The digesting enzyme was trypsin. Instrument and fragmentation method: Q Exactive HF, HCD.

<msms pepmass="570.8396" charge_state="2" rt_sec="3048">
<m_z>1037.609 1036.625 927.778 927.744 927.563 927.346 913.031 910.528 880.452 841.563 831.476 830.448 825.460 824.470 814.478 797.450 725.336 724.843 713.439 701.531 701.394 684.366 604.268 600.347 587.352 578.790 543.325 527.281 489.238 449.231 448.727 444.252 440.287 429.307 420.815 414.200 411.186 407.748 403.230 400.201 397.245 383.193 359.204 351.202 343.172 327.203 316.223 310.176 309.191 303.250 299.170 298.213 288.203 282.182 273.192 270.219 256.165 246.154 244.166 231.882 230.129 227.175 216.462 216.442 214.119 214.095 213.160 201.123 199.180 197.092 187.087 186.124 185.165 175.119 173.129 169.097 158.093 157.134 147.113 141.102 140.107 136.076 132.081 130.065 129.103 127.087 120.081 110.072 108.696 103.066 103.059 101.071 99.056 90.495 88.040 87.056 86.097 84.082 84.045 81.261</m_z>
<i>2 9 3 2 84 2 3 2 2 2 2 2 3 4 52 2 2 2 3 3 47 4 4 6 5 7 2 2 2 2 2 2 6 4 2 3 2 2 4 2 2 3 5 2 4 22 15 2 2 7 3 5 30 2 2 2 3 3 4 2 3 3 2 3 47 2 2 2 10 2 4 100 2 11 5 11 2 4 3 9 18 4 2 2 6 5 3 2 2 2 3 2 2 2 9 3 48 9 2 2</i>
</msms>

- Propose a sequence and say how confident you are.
  1. NVLINK[Propionyl]DIR	fairly confident

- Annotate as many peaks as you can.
  - 86.097: L/I immonium
- 87.056: a1
- 88.040: D immonium
- 158.093: y1-NH3
- 175.119: y1
- 185.165: internal-VL-CO
- 186.124: a2
- 197.092: b2-NH3
- 199.180: internal-LI-CO
- 213.160: internal-VL
- 214.119: b2
- 227.175: internal-LI
- 288.203: y2
- 299.170: internal-NK[Propionyl]
- 309.191: b3-H2O
- 310.176: b3-NH3
- 327.203: b3
- 351.202: y5²⁺
- 403.230: y3
- 414.200: internal-NK[Propionyl]D
- 440.287: b4
- 527.281: internal-INK[Propionyl]D
- 587.352: y4
- 684.366: y5-NH3
- 701.394: y5
- 797.450: y6-NH3
- 814.478: y6
- 910.528: y7-NH3
- 927.563: y7

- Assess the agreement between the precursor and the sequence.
  -1.4 ppm, based on a calculated m/z of 570.8404.

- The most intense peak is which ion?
  Peak at m/z 186.124, assigned a2: the first 2 residues (NV), charge 1+, minus CO.